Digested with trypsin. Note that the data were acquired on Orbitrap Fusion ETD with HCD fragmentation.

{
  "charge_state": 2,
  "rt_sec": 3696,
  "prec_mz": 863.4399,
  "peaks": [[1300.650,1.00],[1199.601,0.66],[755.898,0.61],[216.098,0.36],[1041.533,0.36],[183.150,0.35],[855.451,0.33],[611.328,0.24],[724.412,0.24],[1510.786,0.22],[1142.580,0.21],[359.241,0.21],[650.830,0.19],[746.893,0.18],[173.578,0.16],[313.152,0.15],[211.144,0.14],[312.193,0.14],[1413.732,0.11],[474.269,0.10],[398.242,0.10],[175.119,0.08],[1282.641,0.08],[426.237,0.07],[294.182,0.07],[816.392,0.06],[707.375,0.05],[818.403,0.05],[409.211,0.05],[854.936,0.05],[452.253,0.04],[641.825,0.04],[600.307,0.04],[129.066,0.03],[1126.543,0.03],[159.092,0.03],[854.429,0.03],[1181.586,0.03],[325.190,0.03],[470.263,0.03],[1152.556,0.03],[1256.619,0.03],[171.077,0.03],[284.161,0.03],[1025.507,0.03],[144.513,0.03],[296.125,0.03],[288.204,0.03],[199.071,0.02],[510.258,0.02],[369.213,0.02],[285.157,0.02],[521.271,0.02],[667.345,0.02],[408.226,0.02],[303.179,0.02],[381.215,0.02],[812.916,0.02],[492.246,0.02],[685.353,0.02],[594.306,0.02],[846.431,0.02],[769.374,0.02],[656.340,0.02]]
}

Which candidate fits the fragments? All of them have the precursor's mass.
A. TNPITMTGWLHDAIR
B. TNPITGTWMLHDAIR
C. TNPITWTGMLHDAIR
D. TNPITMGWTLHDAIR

TNPITGTWMLHDAIR, candidate B. Totals of matched b and y ions: 19 for A, 23 for B, 19 for C and 18 for D.

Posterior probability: 0.99
Peak identities: y11 at 1300.65, y10 at 1199.60, y13 2+ at 755.90, b2 at 216.10, y8 at 1041.53, internal PI-CO at 183.15, y7 at 855.45, y5 at 611.33, y6 at 724.41, y13 at 1510.79, y9 at 1142.58, y3 at 359.24, y11 2+ at 650.83, y13-H2O 2+ at 746.89, b3 at 313.15, internal PI at 211.14, internal PIT at 312.19, y12 at 1413.73, y4 at 474.27, a4 at 398.24, y1 at 175.12, y11-H2O at 1282.64, b4 at 426.24, internal PIT-H2O at 294.18, y12 2+ at 707.38, b4-NH3 at 409.21, prec-NH3 2+ at 854.94, y11-H2O 2+ at 641.83, y10 2+ at 600.31, W immonium at 159.09, y10-H2O at 1181.59, internal NPI at 325.19, internal PITGT at 470.26, b3-NH3 at 296.13, y2 at 288.20, b2-NH3 at 199.07, b5-NH3 at 510.26, internal PITG at 369.21, a3 at 285.16, y8 2+ at 521.27, b7-H2O at 667.35, b4-H2O at 408.23, y14 2+ at 812.92, b7 at 685.35, y5-NH3 at 594.31, internal PITGTW at 656.34